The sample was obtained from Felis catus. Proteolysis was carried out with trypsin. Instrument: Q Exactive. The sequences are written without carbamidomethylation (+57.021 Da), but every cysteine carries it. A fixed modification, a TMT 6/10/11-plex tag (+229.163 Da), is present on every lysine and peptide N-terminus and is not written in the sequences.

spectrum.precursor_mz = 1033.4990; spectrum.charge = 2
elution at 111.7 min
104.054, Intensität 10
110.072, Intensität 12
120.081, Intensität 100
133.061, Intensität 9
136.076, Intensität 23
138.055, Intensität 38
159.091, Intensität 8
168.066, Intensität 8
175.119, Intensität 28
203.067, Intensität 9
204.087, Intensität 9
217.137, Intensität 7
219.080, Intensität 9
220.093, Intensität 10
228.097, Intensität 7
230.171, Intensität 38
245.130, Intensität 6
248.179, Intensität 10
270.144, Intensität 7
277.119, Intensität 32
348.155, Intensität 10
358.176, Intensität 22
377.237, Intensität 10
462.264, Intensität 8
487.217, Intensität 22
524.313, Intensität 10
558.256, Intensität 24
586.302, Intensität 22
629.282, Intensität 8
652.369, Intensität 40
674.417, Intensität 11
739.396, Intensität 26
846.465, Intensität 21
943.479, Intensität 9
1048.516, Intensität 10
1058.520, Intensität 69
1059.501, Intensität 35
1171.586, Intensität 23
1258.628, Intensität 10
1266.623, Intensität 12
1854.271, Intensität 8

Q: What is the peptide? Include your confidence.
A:
1) FFQSFGDLSSADAIMSN, fairly confident, 90%

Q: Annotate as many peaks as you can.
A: 104.054 imm. M, 120.081 imm. F, 133.061 y1, 203.067 y2-NH3, 217.137 internal IM-CO, 219.080 internal MS, 220.093 y2, 230.171 tag ion, 245.130 internal IM, 377.237 b1, 524.313 b2, 652.369 b3, 739.396 b4, 943.479 b6, 1058.520 b7, 1171.586 b8, 1258.628 b9